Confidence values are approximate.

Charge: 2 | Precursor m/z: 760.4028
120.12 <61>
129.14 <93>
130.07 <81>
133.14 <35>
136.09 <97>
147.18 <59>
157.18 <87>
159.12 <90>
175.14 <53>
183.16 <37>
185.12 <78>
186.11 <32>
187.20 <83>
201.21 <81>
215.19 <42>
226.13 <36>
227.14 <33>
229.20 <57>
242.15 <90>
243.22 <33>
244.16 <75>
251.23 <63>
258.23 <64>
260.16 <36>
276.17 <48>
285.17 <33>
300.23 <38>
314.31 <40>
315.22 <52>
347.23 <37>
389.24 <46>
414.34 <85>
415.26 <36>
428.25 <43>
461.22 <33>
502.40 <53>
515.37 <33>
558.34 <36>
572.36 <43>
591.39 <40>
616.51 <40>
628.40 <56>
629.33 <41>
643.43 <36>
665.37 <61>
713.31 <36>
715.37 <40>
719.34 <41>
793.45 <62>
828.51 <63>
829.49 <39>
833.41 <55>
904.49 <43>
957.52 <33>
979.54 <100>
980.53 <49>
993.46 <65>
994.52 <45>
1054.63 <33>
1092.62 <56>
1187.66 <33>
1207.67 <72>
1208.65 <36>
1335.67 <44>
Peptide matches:
#1 LAGADIE(+57.02)QYLLEK - very likely, 90%
Modified residues: carbamidomethylation on E7
Elemental formula: C68H110N16O23
Monoisotopic mass: 1518.7930 Da
Precursor mass error: -1.3 ppm
Matched intensity: 35%
Backbone bonds with an ion: 11 of 12
Assignments:
  147.18 y1+
  276.17 y2+
  389.24 y3+
  502.40 y4+
  665.37 y5+
  793.45 y6+
  979.54 y7+
  1092.62 y8+
  1207.67 y9+
  1335.67 y11+
  185.12 b2+
  242.15 b3+
  428.25 b5+
  129.14 y1-H2O+
  157.18 a2+
  136.09 Imm-Y
  980.53 y7+ 13C
  1208.65 y9+ 13C

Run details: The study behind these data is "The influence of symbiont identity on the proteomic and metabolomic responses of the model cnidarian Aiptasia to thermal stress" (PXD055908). The sample was taken from Exaiptasia diaphana. Enzymatic digestion was performed using trypsin. Acquired on Orbitrap Fusion Lumos with HCD. MS2 resolution: low (0.5 m/z tolerance).